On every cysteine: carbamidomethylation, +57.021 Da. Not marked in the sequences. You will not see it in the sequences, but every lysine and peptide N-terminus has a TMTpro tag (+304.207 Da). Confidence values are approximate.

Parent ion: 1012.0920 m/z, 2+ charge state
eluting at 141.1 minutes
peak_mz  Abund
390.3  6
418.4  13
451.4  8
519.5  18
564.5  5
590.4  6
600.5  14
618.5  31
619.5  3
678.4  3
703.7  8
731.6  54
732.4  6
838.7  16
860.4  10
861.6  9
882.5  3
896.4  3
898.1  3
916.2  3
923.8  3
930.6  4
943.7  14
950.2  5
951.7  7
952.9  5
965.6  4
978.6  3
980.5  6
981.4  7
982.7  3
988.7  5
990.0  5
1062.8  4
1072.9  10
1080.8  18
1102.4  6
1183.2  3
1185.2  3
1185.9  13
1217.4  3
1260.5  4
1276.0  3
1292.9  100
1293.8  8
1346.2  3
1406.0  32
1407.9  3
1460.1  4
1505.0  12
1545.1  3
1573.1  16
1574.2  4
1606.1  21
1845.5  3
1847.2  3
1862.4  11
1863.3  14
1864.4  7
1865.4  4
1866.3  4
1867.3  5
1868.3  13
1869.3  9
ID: LTVLPDEICNLK (99%)
Mods: only the fixed ones
Monoisotopic mass: 2022.1680 Da
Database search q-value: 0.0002
Source protein: Leucine-rich repeat-containing protein 57 (LRRC57, Q8N9N7)
Residues: 74-85
Order not fixed by the main ion series: P5-D6, C9-N10
Peak labels: a1 = 390.3, b1 = 418.4, y1 = 451.4, b2 = 519.5, y2 = 564.5, b3-H2O = 600.5, b3 = 618.5, b3 iso1 = 619.5, b4 = 731.6, b4 iso1 = 732.4, y4 = 838.7, b6 = 943.7, y5 = 951.7, y6-H2O = 1062.8, b7 = 1072.9, y6 = 1080.8, b8 = 1185.9, y8 = 1292.9, y8 iso1 = 1293.8, y9 = 1406.0, b10 = 1460.1, y10 = 1505.0, a11 = 1545.1, b11 = 1573.1, b11 iso1 = 1574.2, y11 = 1606.1

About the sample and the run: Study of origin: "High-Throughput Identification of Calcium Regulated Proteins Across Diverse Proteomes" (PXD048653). Sample: Homo sapiens. Peptides were generated by digestion with trypsin. Instrument: Orbitrap Eclipse (fragmentation by CID). Low-resolution MS/MS; allow 0.5 m/z on fragment masses.